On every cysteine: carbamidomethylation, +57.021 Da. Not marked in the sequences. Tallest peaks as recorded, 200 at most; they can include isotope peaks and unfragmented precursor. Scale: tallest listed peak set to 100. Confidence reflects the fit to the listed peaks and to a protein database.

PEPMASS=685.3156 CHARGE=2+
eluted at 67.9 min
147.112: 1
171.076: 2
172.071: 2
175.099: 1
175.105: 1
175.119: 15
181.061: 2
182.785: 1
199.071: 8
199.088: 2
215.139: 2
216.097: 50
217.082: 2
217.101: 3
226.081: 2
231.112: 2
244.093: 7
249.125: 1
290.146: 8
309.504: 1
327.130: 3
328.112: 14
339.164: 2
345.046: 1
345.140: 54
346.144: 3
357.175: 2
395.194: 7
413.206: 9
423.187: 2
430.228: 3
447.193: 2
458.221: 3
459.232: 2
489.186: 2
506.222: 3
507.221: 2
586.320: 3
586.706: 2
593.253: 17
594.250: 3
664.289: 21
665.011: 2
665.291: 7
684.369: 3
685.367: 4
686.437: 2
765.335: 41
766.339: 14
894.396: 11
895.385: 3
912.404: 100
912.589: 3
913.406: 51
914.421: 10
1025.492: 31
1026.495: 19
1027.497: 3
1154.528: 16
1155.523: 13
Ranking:
* TNEIFTASSEDR, 0.99
Modifications: none
Elemental formula: C56H88N16O24
Precursor mass error: +0.7 ppm
Precursor neutral mass: 1368.617 Da
Ion assignments: y1 = 175.12, b2-NH3 = 199.07, b2 = 216.10, SE internal = 217.08, b2 isotope = 217.10, NE-H2O internal = 226.08, FT-H2O internal = 231.11, NE internal = 244.09, FT internal = 249.13, y2 = 290.15, b3-H2O = 327.13, b3-NH3 = 328.11, NEI-H2O internal = 339.16, b3 = 345.14, b3 isotope = 346.14, NEI internal = 357.18, a4 = 430.23, b4 = 458.22, y4 = 506.22, y4 isotope = 507.22, y5 = 593.25, y6 = 664.29, y6 isotope = 665.29, y7 = 765.34, y7 isotope = 766.34, y8-H2O = 894.40, y8-NH3 = 895.39, y8 = 912.40, y8 isotope = 913.41, y9 = 1025.49, y9 isotope = 1026.50, y9 2nd isotope = 1027.50, y10 = 1154.53, y10 isotope = 1155.52

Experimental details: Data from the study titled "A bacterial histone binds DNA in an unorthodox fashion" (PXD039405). Conditions of this sample: organism: Bdellovibrio bacteriovorus; material: cells; extract: whole cell extract; method: Q Exactive, HCD, 120 min gradient. The proteins underwent trypsin digestion. How were the ions fragmented? By HCD.